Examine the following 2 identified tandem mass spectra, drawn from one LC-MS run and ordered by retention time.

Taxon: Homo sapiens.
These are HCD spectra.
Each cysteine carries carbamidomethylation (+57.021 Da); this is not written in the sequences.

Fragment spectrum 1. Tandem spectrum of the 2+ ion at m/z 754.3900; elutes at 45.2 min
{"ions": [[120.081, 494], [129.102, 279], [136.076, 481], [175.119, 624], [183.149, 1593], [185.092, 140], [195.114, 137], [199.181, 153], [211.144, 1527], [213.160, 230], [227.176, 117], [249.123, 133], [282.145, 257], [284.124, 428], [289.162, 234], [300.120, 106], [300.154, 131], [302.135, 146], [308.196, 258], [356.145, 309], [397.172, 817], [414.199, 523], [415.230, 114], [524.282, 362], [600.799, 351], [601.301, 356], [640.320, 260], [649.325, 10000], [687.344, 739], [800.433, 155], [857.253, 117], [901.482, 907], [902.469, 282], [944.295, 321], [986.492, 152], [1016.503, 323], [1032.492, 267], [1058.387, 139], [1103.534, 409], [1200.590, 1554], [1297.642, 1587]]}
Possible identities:
1. PLPPSDTIYSYVR (prob. 99%)
Ion assignments: 136.076 -> immonium Y; 175.119 -> y1+; 183.149 -> a2+; 185.092 -> internal PS; 195.114 -> internal PP; 211.144 -> b2+; 282.145 -> internal PPS; 300.120 -> internal PSD; 308.196 -> b3+; 397.172 -> internal PPSD; 524.282 -> y4+; 600.799 -> y10++; 601.301 -> y10++ 13C; 640.320 -> y11-H2O++; 649.325 -> y11++; 687.344 -> y5+; 800.433 -> y6+; 901.482 -> y7+; 1016.503 -> y8+; 1103.534 -> y9+; 1200.590 -> y10+; 1297.642 -> y11+

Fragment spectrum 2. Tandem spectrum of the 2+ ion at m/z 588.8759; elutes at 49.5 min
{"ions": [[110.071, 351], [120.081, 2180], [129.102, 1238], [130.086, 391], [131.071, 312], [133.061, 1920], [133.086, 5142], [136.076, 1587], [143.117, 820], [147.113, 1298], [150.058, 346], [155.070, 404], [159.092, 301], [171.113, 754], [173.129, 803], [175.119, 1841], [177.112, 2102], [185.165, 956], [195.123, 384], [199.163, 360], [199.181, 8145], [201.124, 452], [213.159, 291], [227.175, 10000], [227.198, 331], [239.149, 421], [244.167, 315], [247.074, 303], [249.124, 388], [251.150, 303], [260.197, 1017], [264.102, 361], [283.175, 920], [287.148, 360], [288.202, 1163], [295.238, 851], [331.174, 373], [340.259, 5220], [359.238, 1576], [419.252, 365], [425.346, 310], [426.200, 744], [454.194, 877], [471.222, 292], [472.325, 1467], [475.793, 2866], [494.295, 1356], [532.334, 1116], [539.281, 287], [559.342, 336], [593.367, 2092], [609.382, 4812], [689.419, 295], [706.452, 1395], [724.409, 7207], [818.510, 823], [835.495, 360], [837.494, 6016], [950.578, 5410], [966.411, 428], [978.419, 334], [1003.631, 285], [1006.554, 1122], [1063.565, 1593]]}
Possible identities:
1. LLLIDHLALR (prob. 99%)
Ion assignments: 110.071 -> immonium H; 175.119 -> y1+; 199.181 -> a2+; 227.175 -> b2+; 251.150 -> internal HL; 288.202 -> y2+; 340.259 -> b3+; 359.238 -> y3+; 419.252 -> y7++; 472.325 -> y4+; 475.793 -> y8++; 532.334 -> y9++; 609.382 -> y5+; 724.409 -> y6+; 818.510 -> b7+; 837.494 -> y7+; 950.578 -> y8+